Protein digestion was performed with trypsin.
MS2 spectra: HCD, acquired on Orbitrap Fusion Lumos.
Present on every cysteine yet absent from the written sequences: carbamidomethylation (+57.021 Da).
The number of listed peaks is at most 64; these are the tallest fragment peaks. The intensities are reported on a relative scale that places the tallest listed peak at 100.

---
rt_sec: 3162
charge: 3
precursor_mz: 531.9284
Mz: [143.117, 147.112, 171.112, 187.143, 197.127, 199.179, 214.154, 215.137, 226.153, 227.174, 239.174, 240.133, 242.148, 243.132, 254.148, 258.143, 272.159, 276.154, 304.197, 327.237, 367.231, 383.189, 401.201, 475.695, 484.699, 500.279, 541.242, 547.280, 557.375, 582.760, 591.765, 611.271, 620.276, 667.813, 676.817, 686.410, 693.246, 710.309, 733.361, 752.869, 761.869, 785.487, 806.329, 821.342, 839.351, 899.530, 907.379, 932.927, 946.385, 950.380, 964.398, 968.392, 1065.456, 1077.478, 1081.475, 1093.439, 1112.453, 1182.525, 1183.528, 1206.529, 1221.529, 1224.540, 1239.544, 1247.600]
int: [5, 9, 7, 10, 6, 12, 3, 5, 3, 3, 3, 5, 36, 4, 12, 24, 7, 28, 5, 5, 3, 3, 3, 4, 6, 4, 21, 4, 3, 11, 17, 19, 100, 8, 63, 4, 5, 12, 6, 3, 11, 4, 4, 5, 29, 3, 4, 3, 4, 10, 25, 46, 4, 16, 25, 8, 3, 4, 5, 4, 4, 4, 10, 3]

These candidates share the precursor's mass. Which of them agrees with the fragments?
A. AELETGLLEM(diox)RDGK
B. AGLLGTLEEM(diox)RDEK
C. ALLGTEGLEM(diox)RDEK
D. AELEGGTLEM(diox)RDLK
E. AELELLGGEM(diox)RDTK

B, AGLLGTLEEM(diox)RDEK.

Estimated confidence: good, 90%
Annotation:
m/z 147.112: y(1)
m/z 276.154: y(2)
m/z 547.280: y(4)
m/z 710.309: y(5)
m/z 839.351: y(6)
m/z 968.392: y(7)
m/z 484.699: y(7)(2+)
m/z 1081.475: y(8)
m/z 541.242: y(8)(2+)
m/z 1182.525: y(9)
m/z 591.765: y(9)(2+)
m/z 1239.544: y(10)
m/z 620.276: y(10)(2+)
m/z 676.817: y(11)(2+)
m/z 733.361: y(12)(2+)
m/z 761.869: y(13)(2+)
m/z 242.148: b(3)
m/z 258.143: y(2)-H2O
m/z 821.342: y(6)-H2O
m/z 950.380: y(7)-H2O
m/z 475.695: y(7)-H2O(2+)
m/z 582.760: y(9)-H2O(2+)
m/z 1221.529: y(10)-H2O
m/z 611.271: y(10)-H2O(2+)
m/z 667.813: y(11)-H2O(2+)
m/z 752.869: y(13)-H2O(2+)
m/z 214.154: a(3)
m/z 143.117: int(GL-CO)
m/z 171.112: int(GL)
m/z 187.143: int(TL-CO)
m/z 197.127: int(TL-H2O)
m/z 199.179: int(LL-CO)
m/z 215.137: int(TL)
m/z 227.174: int(LL)
m/z 243.132: int(LE)
m/z 254.148: int(LGT-H2O)
m/z 272.159: int(LGT)
m/z 401.201: int(GTLE)
m/z 1183.528: y(9) M+1